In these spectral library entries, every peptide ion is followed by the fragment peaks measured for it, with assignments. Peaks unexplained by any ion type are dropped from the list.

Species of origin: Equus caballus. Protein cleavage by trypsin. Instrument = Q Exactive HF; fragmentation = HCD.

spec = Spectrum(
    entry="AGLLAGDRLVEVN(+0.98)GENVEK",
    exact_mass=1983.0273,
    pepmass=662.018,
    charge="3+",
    peaks=[(101.071,169,"a2+"),(129.102,886,"y1-H2O+"),(130.087,303,"y1-NH3+"),(147.113,614,"y1+"),(242.148,908,"b3+"),(258.146,190,"y2-H2O+"),(276.156,225,"y2+"),(375.223,150,"y3+"),(489.268,238,"y4+"),(675.331,393,"y6+"),(693.868,155,"y12++"),(779.890,593,"y14++"),(790.357,640,"y7+"),(815.409,1000,"y15++"),(871.949,505,"y16++"),(889.432,213,"y8+"),(1095.618,200,"b11+")]
)
Posterior probability: 0.99

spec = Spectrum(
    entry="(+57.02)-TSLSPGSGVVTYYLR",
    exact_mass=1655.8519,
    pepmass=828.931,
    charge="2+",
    peaks=[(131.082,211,"a1+"),(136.076,161,"immonium Y"),(155.082,57,"int PG"),(159.076,38,"b1+"),(175.119,145,"y1+"),(184.072,41,"int GSG-H2O"),(201.123,99,"int SL"),(202.082,48,"int GSG"),(218.114,119,"a2+"),(228.098,378,"b2-H2O+"),(242.114,118,"int SPG"),(246.109,305,"b2+"),(288.154,43,"int SLS"),(288.202,55,"y2+"),(299.135,58,"int PGSG"),(341.182,166,"b3-H2O+"),(359.194,78,"b3+"),(428.217,56,"b4-H2O+"),(446.224,125,"b4+"),(451.267,51,"y3+"),(497.272,51,"int PGSGVV"),(606.324,128,"y11++"),(614.330,47,"y4+"),(715.378,121,"y5+"),(814.448,175,"y6+"),(970.535,114,"y8+"),(1057.568,90,"y9+"),(1114.589,148,"y10+"),(1194.609,40,"y11-NH3+"),(1211.643,1000,"y11+"),(1298.675,404,"y12+"),(1411.758,127,"y13+")]
)
Posterior probability: 0.85

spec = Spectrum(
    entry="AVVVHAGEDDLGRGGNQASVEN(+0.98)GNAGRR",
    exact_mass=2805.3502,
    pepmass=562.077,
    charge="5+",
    peaks=[(101.071,104,"immonium Q"),(110.071,355,"immonium H"),(130.086,133,"y3+++"),(143.118,838,"a2+"),(159.077,106,"int AS"),(171.112,285,"b2+"),(175.119,249,"y1+"),(209.104,131,"int HA"),(237.134,116,"int VH"),(258.145,85,"int ASV"),(315.675,1000,"y6++"),(336.203,194,"int VVH"),(373.189,314,"y7++"),(437.708,189,"y8++"),(487.247,147,"y9++"),(530.760,361,"y10++"),(566.274,125,"y11++"),(567.610,89,"y17+++"),(605.302,273,"y18+++"),(643.648,86,"y19+++"),(744.010,303,"y22+++"),(767.691,496,"y23+++"),(774.384,100,"b16++"),(813.378,94,"y24+++"),(838.404,85,"b17++")]
)
Posterior probability: 0.95